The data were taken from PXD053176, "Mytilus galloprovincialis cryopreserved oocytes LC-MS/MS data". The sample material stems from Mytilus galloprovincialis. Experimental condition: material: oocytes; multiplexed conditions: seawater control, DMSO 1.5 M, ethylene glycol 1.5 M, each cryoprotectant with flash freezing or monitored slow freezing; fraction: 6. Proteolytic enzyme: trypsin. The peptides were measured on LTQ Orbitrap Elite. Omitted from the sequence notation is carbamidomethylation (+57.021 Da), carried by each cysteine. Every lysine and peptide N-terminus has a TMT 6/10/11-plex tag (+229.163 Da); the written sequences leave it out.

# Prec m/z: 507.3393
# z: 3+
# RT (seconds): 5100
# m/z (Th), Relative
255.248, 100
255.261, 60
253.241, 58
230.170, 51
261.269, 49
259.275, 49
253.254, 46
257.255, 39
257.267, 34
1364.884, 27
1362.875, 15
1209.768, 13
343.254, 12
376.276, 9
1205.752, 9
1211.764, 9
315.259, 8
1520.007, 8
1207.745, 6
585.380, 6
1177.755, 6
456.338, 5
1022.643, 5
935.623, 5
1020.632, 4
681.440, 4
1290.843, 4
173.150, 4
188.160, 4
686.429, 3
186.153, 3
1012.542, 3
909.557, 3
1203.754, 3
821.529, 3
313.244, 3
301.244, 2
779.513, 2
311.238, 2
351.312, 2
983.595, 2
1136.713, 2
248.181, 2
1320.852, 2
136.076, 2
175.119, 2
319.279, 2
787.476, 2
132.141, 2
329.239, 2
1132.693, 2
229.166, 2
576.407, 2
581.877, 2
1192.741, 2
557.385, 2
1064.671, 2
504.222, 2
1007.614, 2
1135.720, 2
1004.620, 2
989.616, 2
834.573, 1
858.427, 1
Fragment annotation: 376.276 y1 +K, 834.573 y3 +TK, 935.623 y4 +T, 1064.671 y5 +E, 1177.755 y6 +L, 343.254 b1 +L, 456.338 b2 +L, 585.380 b3 +E, 686.429 b4 +T, 787.476 b5 +T, 315.259 a1, 557.385 a3, 1520.007 p, 230.170 cleaved tag
Call: LLETTKK (0.90)
PTMs: only the fixed ones; Molecular formula: C61[13C]12H129N12[15N]3O18; Error: +0.5 ppm; Intensity explained: 17%; Cleavages seen: 6 of 6